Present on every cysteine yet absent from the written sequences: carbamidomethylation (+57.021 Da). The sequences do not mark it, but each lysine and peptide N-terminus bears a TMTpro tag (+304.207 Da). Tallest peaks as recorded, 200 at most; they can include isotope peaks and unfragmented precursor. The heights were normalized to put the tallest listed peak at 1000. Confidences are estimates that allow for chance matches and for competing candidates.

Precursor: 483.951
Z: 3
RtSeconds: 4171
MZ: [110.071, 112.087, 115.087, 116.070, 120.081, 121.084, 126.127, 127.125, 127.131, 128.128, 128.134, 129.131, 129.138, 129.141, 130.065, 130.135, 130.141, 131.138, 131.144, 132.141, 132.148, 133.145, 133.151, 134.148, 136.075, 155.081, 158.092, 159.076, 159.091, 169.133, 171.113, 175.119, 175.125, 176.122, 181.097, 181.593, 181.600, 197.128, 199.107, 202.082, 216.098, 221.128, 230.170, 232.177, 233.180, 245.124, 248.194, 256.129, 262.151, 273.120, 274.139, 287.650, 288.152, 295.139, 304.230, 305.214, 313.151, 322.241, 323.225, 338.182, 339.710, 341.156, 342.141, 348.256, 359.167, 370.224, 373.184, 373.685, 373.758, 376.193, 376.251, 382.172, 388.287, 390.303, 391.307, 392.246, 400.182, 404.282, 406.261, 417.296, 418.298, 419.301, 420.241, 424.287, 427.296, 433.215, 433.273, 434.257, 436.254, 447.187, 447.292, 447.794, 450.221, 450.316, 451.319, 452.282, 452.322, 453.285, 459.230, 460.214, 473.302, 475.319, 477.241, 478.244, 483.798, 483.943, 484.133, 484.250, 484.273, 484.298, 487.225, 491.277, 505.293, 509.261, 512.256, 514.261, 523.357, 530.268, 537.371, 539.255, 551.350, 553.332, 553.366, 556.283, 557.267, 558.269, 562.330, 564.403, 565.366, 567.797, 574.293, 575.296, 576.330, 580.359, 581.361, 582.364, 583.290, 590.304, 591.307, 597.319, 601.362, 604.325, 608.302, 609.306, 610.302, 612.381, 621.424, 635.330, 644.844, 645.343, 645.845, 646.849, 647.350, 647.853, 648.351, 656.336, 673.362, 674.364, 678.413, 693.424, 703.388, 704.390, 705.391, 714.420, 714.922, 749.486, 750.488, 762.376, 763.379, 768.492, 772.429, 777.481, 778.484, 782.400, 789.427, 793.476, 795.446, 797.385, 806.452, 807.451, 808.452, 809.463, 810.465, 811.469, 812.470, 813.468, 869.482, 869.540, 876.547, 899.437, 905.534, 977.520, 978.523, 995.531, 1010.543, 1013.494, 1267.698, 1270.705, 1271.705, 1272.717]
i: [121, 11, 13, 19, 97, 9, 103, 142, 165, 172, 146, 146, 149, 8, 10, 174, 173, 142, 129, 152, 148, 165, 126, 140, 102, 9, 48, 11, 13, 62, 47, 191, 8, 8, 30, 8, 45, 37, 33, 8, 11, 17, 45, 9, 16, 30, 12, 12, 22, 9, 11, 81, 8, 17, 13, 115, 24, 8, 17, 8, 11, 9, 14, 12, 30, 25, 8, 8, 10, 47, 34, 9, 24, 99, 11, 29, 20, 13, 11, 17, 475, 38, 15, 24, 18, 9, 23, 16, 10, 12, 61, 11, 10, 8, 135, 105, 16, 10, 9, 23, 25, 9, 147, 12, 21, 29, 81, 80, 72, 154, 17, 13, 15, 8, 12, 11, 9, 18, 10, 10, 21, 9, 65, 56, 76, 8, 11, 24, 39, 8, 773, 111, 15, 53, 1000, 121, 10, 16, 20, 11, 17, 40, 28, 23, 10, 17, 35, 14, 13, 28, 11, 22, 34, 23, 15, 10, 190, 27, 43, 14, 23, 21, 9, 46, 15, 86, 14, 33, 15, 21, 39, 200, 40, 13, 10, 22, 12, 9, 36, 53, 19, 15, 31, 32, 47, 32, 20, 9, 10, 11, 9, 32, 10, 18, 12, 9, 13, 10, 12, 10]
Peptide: LYPVVPTNSR (confidence 99%)
Mods: only the fixed ones
Molecular formula: C60[13C]7H109N15[15N]2O18
Monoisotopic mass: 1448.8312 Da
Explained intensity: 70%
Source protein: Sterol 26-hydroxylase, mitochondrial (Cyp27a1, Q9DBG1)
Residues: 398-407
Protein's organism: Mus musculus
Neutral mass: 1448.831 Da
Residues whose order the peaks leave open: none
Annotated peaks: 112.087 immonium R-NH3, 126.127 reporter ion, 127.125 reporter ion, 127.131 reporter ion, 128.128 reporter ion, 128.134 reporter ion, 129.131 reporter ion, 129.138 reporter ion, 129.141 reporter ion, 130.135 reporter ion, 130.141 reporter ion, 131.138 reporter ion, 131.144 reporter ion, 132.141 reporter ion, 132.148 reporter ion, 133.145 reporter ion, 133.151 reporter ion, 134.148 reporter ion, 136.075 immonium Y, 158.092 y1-NH3, 169.133 internal PV-CO, 171.113 internal PT-CO, 175.119 y1, 176.122 y1 iso1, 181.097 internal PT-H2O, 197.128 internal PV, 199.107 internal PT, 202.082 internal NS, 216.098 internal TN, 245.124 y2-NH3, 262.151 y2, 287.650 y5 2+, 288.152 y5 2+ iso1, 295.139 internal PTN-H2O, 305.214 tag ion, 313.151 internal PTN, 359.167 y3-NH3, 376.193 y3, 390.303 a1, 391.307 a1 iso1, 400.182 internal PTNS, 418.298 b1, 419.301 b1 iso1, 459.230 y4-H2O, 460.214 y4-NH3, 477.241 y4, 478.244 y4 iso1, 483.943 prec 3+, 553.366 a2, 556.283 y5-H2O, 557.267 y5-NH3, 558.269 y5-NH3 iso1, 574.293 y5, 575.296 y5 iso1, 581.361 b2, 582.364 b2 iso1, 656.336 y6-NH3, 673.362 y6, 674.364 y6 iso1, 678.413 b3, 749.486 a4, 750.488 a4 iso1, 772.429 y7, 777.481 b4, 778.484 b4 iso1, 869.482 y8, 876.547 b5

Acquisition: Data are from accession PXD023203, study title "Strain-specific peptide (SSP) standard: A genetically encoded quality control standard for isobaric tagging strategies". The sample derives from Mus musculus. The sample: material: liver; mixed channels: liver from 8 mouse strains (129S1/SvImJ, A/J, C57BL/6J, CAST/EiJ, NOD/ShiLtJ, NZO/HlLtJ, PWK/PhJ, WSB/EiJ). Digestion: trypsin. Fragmentation by HCD; spectra measured on Orbitrap Eclipse.